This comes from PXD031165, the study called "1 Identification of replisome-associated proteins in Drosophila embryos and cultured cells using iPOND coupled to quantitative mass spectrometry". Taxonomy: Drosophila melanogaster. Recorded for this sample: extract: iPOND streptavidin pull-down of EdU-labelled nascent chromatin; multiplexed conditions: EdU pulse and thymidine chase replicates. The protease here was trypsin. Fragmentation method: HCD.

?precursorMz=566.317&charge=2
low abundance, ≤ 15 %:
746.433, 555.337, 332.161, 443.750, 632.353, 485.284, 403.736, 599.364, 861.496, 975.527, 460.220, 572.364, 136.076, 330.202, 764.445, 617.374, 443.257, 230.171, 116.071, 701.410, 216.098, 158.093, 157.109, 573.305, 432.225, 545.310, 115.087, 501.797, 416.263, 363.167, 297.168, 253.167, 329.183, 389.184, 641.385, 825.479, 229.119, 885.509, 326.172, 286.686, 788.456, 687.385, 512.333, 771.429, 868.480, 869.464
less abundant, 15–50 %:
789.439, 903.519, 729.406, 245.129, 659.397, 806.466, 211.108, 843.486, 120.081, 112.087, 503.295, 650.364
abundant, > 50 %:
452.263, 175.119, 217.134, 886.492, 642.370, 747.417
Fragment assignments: imm R-NH3 (112.087) | imm F (120.081) | y1-H2O (157.109) | y1-NH3 (158.093) | y1 (175.119) | b2-H2O (211.108) | internal SGA (216.098) | internal PF-CO (217.134) | b2 (229.119) | internal PF (245.129) | y5²⁺ (286.686) | b3 (326.172) | internal SGAL (329.183) | y6²⁺ (330.202) | internal PFS (332.161) | internal FSGA (363.167) | internal PFSG (389.184) | y7²⁺ (403.736) | y8-H2O²⁺ (443.257) | y8-NH3²⁺ (443.750) | y8²⁺ (452.263) | internal PFSGA (460.220) | y9²⁺ (501.797) | y5-NH3 (555.337) | y5 (572.364) | internal PFSGAL (573.305) | y6-H2O (641.385) | y6-NH3 (642.370) | y6 (659.397) | y7-H2O (788.456) | y7-NH3 (789.439) | y7 (806.466) | y8-H2O (885.509) | y8-NH3 (886.492) | y8 (903.519)
Best candidate: (ac)-SVPFSGALRR 99%
Formula: C50H82N16O14
Bond coverage: 6 of 9
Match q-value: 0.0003
Protein: Large ribosomal subunit protein mL53 (mRpL53, A1Z9J6)
Protein positions: 2-11
Neutral mass: 1130.619 Da